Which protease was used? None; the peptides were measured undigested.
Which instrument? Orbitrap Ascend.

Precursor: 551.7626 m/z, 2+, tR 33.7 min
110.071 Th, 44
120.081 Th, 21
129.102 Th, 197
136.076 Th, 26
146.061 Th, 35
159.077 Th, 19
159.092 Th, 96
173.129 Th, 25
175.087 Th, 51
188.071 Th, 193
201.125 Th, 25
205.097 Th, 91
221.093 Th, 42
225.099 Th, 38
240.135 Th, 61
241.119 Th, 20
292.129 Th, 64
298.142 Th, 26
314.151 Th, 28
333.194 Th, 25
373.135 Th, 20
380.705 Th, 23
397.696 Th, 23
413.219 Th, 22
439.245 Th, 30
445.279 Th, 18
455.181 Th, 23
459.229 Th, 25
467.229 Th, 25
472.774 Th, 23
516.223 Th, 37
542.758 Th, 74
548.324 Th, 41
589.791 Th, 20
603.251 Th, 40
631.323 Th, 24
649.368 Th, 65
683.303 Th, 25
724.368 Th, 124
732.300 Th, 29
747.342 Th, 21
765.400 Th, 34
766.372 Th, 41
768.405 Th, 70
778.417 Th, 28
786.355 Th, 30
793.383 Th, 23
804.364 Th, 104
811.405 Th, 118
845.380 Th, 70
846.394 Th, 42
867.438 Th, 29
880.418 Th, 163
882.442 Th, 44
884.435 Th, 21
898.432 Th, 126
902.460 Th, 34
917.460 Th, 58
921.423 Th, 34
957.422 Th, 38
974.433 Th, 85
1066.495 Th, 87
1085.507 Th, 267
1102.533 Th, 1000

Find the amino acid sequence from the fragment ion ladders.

For the precursor at m/z 551.7626 in charge state 2+, the neutral mass is 1101.511 Da.

In the y series, reading runs from the C-terminus and begins at water plus a proton (19.018):
y1 205.097: +186.079 = W
y2 292.129: +87.032 = S
y4 516.223: +224.094 = possibly H + S
y5 603.251: +87.028 = S
y6 732.300: +129.049 = E
y7 845.380: +113.080 = L/I
y8 974.433: +129.053 = E
Going from the last y ion to the whole peptide (MH+): 128.08 = K

b series, read from the N-terminus, beginning at a proton (1.007):
b? 724.368: +723.361 = an open gap
b? 811.405: +87.037 = S
b? 898.432: +87.027 = S
Spacing between the final b ion and MH+ minus water: 186.08 = W

Between the cleavages of b 724.368 and y 516.223, by the precursor mass: 137.07 = H

With a calculated mass of 1101.509 Da, KELESHSSW is the matched peptide. Note that the steps do not separate L from I.

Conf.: near certain
Marked peaks: 205.097 y1+, 292.129 y2+, 516.223 y4+, 603.251 y5+, 732.300 y6+, 845.380 y7+, 974.433 y8+, 724.368 b6+, 811.405 b7+, 898.432 b8+, 240.135 b2-H2O+, 241.119 b2-NH3+, 793.383 b7-H2O+, 397.696 b7-NH3++, 880.418 b8-H2O+, 542.758 parent-H2O++, 467.229 int LESH, 110.071 imm. H, 159.092 imm. W